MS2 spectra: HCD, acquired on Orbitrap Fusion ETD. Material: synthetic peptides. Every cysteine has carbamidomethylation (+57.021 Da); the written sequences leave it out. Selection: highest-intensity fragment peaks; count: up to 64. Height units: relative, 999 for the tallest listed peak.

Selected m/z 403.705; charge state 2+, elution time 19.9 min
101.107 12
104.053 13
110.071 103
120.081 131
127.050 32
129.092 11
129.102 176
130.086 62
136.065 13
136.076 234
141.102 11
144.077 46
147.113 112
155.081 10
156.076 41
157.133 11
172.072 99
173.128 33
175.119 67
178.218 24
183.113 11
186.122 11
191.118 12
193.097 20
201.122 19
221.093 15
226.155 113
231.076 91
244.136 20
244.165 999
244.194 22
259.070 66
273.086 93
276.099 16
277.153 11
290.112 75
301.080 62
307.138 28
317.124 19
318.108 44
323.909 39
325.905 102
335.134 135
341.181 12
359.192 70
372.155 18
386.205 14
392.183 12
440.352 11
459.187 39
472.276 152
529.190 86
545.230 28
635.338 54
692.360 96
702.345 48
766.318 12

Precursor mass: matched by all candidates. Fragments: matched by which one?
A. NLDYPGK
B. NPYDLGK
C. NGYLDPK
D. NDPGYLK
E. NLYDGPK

Option C. Matching the b and y ions to the spectrum gives 2 for A, 2 for B, 8 for C, 2 for D and 3 for E.

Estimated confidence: near certain, 99%
Labelled peaks:
101.107 K immonium
129.102 y1-H2O
130.086 y1-NH3
136.076 Y immonium
144.077 a2
147.113 y1
172.072 b2
193.097 int GY-CO
221.093 int GY
226.155 y2-H2O
244.165 y2
277.153 int YL
307.138 a3
317.124 b3-H2O
318.108 b3-NH3
335.134 b3
341.181 y3-H2O
359.192 y3
392.183 int YLD
472.276 y4
545.230 b5-H2O
635.338 y5
692.360 y6